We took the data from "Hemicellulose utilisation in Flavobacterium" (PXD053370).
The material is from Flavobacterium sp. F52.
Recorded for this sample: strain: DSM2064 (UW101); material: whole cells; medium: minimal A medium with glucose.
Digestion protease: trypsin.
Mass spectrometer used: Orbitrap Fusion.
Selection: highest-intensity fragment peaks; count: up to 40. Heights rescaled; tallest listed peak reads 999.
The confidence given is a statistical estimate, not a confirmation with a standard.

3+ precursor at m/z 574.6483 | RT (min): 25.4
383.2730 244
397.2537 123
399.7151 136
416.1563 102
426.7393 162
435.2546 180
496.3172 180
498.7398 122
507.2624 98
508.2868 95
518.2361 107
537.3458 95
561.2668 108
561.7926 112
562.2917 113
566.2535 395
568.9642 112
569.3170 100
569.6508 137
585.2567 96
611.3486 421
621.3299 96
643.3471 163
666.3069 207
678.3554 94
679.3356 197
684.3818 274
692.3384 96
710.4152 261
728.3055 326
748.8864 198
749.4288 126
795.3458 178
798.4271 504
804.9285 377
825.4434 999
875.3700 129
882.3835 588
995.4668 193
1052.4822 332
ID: LLRPGM[+15.9949]NVDVDVHLK
Probability correct: 99%
Modifications: oxidation on M6
Monoisotopic mass: 1720.9294 Da
Mass error: -3.7 ppm
Share of listed intensity explained: 45%
Bond coverage: 10 of 14
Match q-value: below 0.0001
Precursor neutral mass: 1720.923 Da
Order taken from the database: L2-R3, P4-G5, H13-K15
Peak identities:
397.2537 → y3 +HLK
496.3172 → y4 +V
611.3486 → y5 +D
710.4152 → y6 +V
825.4434 → y7 +D
804.9285 → y14²⁺
383.2730 → b3 +LLR
537.3458 → b5 +PG
684.3818 → b6 +M[+15.9949]
798.4271 → b7 +N
399.7151 → b7²⁺
568.9642 → precursor-NH3³⁺
416.1563 → int. PGM[+15.9949]N